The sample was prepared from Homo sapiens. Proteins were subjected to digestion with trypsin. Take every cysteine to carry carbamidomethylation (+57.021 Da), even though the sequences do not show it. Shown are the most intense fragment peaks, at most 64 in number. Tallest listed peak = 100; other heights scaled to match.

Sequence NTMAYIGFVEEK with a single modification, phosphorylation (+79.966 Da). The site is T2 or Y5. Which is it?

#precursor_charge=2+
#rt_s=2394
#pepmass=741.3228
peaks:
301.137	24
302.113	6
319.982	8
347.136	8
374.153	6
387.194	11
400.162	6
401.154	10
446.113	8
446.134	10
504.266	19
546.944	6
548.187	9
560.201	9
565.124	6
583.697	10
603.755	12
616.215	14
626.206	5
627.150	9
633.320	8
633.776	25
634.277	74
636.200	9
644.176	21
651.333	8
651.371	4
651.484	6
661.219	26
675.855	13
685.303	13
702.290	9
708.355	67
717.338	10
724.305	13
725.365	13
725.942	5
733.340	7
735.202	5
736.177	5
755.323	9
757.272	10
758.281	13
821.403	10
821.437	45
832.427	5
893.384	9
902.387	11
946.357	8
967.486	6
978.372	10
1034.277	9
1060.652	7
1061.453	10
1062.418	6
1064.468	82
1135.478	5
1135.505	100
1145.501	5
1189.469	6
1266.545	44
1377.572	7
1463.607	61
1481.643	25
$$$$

The site is Y5, that is, NTMAY[+79.9663]IGFVEEK. Y5 accounts for y8 at 1064.468, y9 at 1135.505 and y10 at 1266.545, which T2 cannot do.

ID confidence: 99%
Labelled peaks: {"1135.51": "y9", "1064.47": "y8", "708.36": "y6", "821.44": "y7", "1266.55": "y10", "633.78": "y10++", "1481.64": "precursor", "644.18": "b5-NH3", "504.27": "y4", "978.37": "b8", "347.14": "b3", "446.11": "int MAY[+79.9663]", "633.32": "y5-H2O", "651.33": "y5", "1189.47": "b10-NH3", "400.16": "b4-H2O"}